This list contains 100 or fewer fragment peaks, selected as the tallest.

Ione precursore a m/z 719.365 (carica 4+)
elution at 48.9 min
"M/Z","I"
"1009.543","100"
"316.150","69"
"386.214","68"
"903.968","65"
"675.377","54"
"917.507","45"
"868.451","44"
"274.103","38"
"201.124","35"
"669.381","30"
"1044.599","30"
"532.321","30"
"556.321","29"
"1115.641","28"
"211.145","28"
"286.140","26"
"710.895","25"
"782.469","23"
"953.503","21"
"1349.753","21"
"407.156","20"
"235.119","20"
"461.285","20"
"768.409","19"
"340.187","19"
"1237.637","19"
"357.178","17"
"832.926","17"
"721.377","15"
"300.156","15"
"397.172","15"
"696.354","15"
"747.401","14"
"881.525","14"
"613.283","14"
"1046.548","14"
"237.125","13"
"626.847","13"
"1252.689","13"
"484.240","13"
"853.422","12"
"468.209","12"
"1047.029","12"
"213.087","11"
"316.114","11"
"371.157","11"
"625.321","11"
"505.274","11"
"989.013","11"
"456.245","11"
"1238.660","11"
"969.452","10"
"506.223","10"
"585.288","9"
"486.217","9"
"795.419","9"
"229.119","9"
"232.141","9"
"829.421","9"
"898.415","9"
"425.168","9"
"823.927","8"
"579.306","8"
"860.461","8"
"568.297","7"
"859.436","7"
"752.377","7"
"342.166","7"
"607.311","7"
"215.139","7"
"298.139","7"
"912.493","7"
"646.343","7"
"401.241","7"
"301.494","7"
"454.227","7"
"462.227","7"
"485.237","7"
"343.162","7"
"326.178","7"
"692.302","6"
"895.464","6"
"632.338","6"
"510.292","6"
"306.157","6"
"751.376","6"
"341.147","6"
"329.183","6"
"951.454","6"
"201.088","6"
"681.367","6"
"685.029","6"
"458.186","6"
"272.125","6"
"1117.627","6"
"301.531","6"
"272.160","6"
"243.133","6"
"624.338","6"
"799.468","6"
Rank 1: TGDPIEGLDAVAAEDAPHAYVLHAGTKR (confident, 99%)
Molecular formula: C125H196N36O42 | Calculated monoisotopic mass: 2873.4308 Da | Matched intensity: 48% | Bonds covered: 21 of 27 | Source protein: Phosphoribosylamine--glycine ligase (purD, A0ABY6IAW5) | Protein positions: 335-362 | Species: Streptomyces peucetius
Annotation:
| m/z | ion |
|---|---|
| 272.13 | internal AAE |
| 274.10 | b3 |
| 286.14 | internal GLD |
| 300.16 | internal IEG |
| 306.16 | internal APH |
| 316.11 | internal AED |
| 340.19 | internal PIE |
| 343.16 | a4 |
| 357.18 | internal GLDA |
| 371.16 | b4 |
| 456.25 | a5 |
| 461.29 | y4 |
| 484.24 | b5 |
| 510.29 | internal PIEGL |
| 532.32 | y5 |
| 579.31 | y16(3+) |
| 585.29 | a6 |
| 613.28 | b6 |
| 625.32 | internal PIEGLD |
| 626.85 | y11(2+) |
| 669.38 | y6 |
| 675.38 | y12(2+) |
| 710.90 | y13(2+) |
| 768.41 | y14(2+) |
| 782.47 | y7 |
| 823.93 | y15-H2O(2+) |
| 832.93 | y15(2+) |
| 859.44 | y16-H2O(2+) |
| 868.45 | y16(2+) |
| 881.53 | y8 |
| 895.46 | y17-NH3(2+) |
| 898.42 | b9 |
| 903.97 | y17(2+) |
| 951.45 | b10-H2O |
| 953.50 | y18(2+) |
| 969.45 | b10 |
| 989.01 | y19(2+) |
| 1044.60 | y9 |
| 1046.55 | y20(2+) |
| 1115.64 | y10 |
| 1252.69 | y11 |
| 1349.75 | y12 |

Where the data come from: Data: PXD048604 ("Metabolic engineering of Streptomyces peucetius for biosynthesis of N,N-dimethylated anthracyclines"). Material from Streptomyces peucetius subsp. caesius was analysed. Digestion of the proteins employed trypsin. Instrument = Q Exactive HF; fragmentation = HCD.